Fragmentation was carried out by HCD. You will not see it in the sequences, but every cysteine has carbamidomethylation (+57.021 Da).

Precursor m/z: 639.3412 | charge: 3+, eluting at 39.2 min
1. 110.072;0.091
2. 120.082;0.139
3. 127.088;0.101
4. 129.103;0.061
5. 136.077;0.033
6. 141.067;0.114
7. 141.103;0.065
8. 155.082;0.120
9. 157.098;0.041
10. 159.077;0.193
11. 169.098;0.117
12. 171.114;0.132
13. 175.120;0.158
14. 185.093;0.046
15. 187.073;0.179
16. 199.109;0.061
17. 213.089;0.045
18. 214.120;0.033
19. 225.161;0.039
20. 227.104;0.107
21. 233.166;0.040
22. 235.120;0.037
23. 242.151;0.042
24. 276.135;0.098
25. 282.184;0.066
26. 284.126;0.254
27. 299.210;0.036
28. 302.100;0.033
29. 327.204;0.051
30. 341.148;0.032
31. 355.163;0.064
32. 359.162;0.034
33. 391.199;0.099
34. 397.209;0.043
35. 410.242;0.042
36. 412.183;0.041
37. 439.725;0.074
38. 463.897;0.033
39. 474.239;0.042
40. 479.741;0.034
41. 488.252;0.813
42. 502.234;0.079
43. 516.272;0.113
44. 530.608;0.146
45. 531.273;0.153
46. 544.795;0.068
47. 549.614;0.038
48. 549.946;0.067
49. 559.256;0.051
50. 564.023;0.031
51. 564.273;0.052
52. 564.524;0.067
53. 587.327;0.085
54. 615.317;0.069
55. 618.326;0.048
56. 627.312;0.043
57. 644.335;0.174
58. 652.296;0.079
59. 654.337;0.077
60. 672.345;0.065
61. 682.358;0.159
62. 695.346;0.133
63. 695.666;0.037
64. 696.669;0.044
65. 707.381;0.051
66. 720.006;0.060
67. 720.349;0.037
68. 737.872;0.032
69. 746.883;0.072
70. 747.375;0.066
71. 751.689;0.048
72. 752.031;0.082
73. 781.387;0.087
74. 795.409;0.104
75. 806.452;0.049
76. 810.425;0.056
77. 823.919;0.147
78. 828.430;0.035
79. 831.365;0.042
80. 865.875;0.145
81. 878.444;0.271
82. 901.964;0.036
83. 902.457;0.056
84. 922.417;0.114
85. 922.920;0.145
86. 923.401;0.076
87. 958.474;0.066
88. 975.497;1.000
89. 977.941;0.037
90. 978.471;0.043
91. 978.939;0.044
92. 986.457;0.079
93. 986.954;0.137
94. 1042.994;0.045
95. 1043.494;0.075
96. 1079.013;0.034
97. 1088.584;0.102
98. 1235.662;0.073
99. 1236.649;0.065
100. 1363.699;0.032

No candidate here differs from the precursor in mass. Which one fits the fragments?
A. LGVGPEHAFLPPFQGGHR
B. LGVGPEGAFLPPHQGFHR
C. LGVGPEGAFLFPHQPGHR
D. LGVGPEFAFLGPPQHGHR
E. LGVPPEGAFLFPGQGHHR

The answer is B.

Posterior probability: 99%
Identified fragments:
mz,ion
110.072,imm H
120.082,imm F
127.088,int. GP-CO
129.103,int. GV-CO
155.082,int. GP
157.098,int. GV
159.077,int. EG-CO
171.114,b2
175.120,y1
187.073,int. EG
199.109,int. PE-CO
214.120,int. GVG
227.104,int. PE
235.120,int. PH
276.135,int. GAF
284.126,int. GPE
299.210,a4
327.204,b4
341.148,int. GPEG
355.163,int. PEGA
391.199,y6++
439.725,y7++
479.741,y8-NH3++
488.252,y8++
502.234,int. PEGAF
516.272,y4
544.795,y9++
549.614,y15+++
549.946,y15+++ iso1
615.317,int. PEGAFL
618.326,y10++
644.335,y5
682.358,y12++
737.872,y13-H2O++
746.883,y13++
781.387,y6
795.409,y14++
810.425,b9-H2O
823.919,y15++
828.430,b9
878.444,y7
901.964,y17++
958.474,y8-NH3
975.497,y8
1088.584,y9
1235.662,y10
1363.699,y12